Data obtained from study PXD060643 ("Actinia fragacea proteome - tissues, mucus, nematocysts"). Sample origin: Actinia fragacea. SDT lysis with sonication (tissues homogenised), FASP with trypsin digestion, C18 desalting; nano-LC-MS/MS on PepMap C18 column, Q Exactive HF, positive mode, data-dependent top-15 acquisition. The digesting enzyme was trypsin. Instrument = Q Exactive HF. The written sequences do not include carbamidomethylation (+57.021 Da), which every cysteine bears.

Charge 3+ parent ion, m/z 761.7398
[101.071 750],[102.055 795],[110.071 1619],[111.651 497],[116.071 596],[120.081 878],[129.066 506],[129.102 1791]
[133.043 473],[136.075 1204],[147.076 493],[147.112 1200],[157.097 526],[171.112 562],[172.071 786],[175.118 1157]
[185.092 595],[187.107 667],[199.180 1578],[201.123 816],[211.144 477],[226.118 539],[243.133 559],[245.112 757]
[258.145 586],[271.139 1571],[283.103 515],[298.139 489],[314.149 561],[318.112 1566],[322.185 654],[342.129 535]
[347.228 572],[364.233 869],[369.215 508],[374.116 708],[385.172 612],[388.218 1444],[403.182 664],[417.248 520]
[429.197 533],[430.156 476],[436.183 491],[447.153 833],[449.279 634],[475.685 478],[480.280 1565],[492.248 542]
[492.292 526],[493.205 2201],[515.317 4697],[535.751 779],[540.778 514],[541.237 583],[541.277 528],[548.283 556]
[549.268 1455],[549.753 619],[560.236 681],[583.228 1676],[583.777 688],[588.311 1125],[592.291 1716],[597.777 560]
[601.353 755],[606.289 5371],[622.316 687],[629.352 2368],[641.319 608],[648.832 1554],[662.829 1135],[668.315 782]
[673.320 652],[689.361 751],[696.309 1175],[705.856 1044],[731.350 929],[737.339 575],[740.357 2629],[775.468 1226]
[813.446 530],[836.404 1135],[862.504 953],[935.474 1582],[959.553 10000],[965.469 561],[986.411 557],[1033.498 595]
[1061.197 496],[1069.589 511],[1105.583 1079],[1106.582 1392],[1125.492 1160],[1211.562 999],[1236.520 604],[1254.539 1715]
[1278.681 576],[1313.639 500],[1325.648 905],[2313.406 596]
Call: ILHQHPPCNNIPSFLPASLK - confident, 99%
Modified residues: only the fixed ones
Theoretical neutral mass: 2282.1994 Da
Mass error: -0.8 ppm
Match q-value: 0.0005
Protein: Failed axon connections homolog (LOC116292858, A0A6P8HM51)
Protein positions: 67-86
Observed mass: 2282.198 Da
Order taken from the database: I1-H3, P6-C8, F14-L15, P16-A17, S18-L19
Peaks accounted for: y9 = 959.553, b10^2+ = 606.289, y5 = 515.317, b5 = 629.352, y1-18 = 129.102, PPCNN internal = 583.228, immonium H = 110.071, a2 = 199.180, y9^2+ = 480.280, b9^2+ = 549.268, y7 = 775.468, y1 = 147.112, PPCNNI internal = 696.309, b11^2+ = 662.829, b10 = 1211.562, y8 = 862.504, immonium F = 120.081, b3 = 364.233, y4-17^2+ = 201.123, a5 = 601.353, immonium Q = 101.071, HQH internal = 403.182, y3 = 347.228, b8-18 = 965.469, b10-17^2+ = 597.777, b8^2+ = 492.248, b4 = 492.292, LPAS internal = 369.215, immonium C(cam) = 133.043